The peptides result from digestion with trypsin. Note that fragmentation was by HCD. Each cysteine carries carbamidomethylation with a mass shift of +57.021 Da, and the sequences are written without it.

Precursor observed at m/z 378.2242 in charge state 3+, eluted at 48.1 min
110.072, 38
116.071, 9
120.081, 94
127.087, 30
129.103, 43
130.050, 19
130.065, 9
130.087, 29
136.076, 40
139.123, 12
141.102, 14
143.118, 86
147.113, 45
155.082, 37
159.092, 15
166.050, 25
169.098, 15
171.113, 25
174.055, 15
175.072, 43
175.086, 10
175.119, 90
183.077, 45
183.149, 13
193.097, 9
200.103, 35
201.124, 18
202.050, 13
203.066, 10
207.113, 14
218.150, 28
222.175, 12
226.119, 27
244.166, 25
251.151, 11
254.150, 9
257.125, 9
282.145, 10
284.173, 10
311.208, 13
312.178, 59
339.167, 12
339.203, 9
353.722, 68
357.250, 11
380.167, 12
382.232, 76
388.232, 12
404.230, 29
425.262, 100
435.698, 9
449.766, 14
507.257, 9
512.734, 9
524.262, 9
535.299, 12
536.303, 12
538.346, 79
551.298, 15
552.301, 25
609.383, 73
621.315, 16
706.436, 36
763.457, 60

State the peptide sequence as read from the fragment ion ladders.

Since the precursor at m/z 378.2242 has charge 3+, its neutral mass is 1131.651 Da.

From a start of water plus a proton (19.018), the y ions read from the C-terminal end:
y1 175.119: +156.101 = R
y2 312.178: +137.059 = H
y3 425.262: +113.084 = L/I
y4 538.346: +113.084 = L/I
y5 609.383: +71.037 = A
y6 706.436: +97.053 = P
y7 763.457: +57.021 = G
From the last y ion up to MH+: 369.20 = a stretch that the mass alone does not identify

b ladder, read from the N-terminal end, beginning with a proton (1.007):
b2 200.103: +199.096 = a gap that may be A + Q (this step gives no order)
b3 257.125: +57.022 = G

Across the two ladders, b 257.125 to the complement of y 763.457: 113.08 = L/I

So far the sequence reads [199.096 Da]GLGPALLHR, with masses in place of the unread parts. L stands for leucine or isoleucine, which have the same mass.

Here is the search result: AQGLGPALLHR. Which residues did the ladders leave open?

Gap 199.096 -> AQ (199.096)
Calculated mass 1131.651 Da; observed 1131.651 Da.

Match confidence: confident
Identified fragments:
175.119  y1
312.178  y2
425.262  y3
538.346  y4
609.383  y5
706.436  y6
353.722  y6++
763.457  y7
382.232  y7++
200.103  b2
257.125  b3
183.077  b2-NH3
507.257  b6-NH3
127.087  int(GP-CO)
141.102  int(PA-CO)
143.118  int(GL-CO)
155.082  int(GP)
169.098  int(PA)
171.113  int(GL)
226.119  int(GPA)
251.151  int(LH)
339.203  int(LGPA)
110.072  H immonium